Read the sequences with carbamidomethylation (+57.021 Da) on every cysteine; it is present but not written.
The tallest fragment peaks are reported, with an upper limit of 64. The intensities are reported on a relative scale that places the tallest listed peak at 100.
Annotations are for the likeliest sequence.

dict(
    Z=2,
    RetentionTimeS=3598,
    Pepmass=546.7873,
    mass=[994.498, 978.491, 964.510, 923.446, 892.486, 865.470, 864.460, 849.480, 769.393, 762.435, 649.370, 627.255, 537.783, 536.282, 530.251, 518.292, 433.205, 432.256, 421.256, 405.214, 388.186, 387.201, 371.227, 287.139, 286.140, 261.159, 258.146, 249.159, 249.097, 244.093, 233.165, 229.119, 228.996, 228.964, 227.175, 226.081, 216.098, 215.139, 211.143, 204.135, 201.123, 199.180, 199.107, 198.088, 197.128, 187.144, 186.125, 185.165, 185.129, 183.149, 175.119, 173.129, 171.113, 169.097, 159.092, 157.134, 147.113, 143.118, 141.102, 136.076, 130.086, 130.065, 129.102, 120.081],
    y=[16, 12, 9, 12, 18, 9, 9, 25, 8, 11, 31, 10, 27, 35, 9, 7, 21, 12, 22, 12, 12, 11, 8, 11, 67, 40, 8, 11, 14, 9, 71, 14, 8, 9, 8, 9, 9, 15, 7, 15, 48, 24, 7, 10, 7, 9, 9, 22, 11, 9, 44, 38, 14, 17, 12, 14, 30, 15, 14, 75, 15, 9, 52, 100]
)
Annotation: 120.081 is immonium F | 175.119 is y1 | 536.282 is y4 | 649.370 is y5 | 537.783 is prec-H2O²⁺ | 849.480 is y7 | 421.256 is y3 | 226.081 is b2-H2O | 244.093 is b2 | 964.510 is y8 | 216.098 is a2
Candidate: QDSLIDVFR
ID confidence: 0.99
Modifications: none; Chemical formula: C48H77N13O16; Precursor mass error: -1.0 ppm; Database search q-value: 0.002; Observed mass: 1091.560 Da; Stretches of unproven order: S3-L4, V7-F8

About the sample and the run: Recorded for this sample: organism: Metallosphaera javensis and Candidatus Micrarchaeota ARM-1; material: whole cells; treatment: co-culture with symbiont ARM-1. The protease here was trypsin. Measured on Orbitrap Exploris 480 (HCD).